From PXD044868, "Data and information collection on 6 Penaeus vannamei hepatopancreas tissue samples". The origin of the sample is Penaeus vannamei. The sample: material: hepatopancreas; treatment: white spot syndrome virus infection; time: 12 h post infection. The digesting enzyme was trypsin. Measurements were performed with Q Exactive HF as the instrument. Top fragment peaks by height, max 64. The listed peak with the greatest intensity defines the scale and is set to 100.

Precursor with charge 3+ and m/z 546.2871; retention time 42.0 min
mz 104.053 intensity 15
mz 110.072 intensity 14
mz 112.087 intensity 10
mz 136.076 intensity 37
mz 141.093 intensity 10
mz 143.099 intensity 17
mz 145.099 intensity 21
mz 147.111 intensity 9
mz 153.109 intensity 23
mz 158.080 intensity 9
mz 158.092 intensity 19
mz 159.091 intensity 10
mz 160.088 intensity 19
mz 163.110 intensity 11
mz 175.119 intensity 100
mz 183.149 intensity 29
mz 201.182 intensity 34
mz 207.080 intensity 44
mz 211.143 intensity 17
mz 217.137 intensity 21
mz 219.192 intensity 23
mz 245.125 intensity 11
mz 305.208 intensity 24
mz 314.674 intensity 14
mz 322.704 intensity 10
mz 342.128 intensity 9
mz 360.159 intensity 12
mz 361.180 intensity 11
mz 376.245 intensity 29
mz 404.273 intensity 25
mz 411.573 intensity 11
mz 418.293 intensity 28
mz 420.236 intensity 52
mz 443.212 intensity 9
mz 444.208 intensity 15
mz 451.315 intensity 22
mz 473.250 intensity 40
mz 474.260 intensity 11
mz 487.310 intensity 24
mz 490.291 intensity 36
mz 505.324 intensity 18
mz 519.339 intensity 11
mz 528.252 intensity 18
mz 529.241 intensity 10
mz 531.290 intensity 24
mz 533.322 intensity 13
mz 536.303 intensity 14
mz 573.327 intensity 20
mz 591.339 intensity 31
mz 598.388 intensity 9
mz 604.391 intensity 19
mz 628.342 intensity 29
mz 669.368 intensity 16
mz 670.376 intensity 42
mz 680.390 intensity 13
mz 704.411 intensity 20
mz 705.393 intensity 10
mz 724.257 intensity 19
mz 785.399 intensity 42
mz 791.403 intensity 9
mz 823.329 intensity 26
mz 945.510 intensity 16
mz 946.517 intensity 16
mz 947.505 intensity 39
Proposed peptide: [+304.2054]-VTVPIVSDDECR
How sure: 98%
Modifications: an iTRAQ 8-plex tag on the N-terminus
Formula: C62[13C]7H117N18[15N]O24S
Theoretical neutral mass: 1635.8445 Da
Precursor error: -3.1 ppm
Order not fixed by the main ion series: P4-I5, S7-C11
Fragment annotation: 112.087: immonium R-17 | 158.092: y1-17 | 175.119: y1 | 305.208: cleaved tag | 404.273: b1 | 487.310: b2-18 | 505.324: b2 | 604.391: b3 | 724.257: y6 | 823.329: y7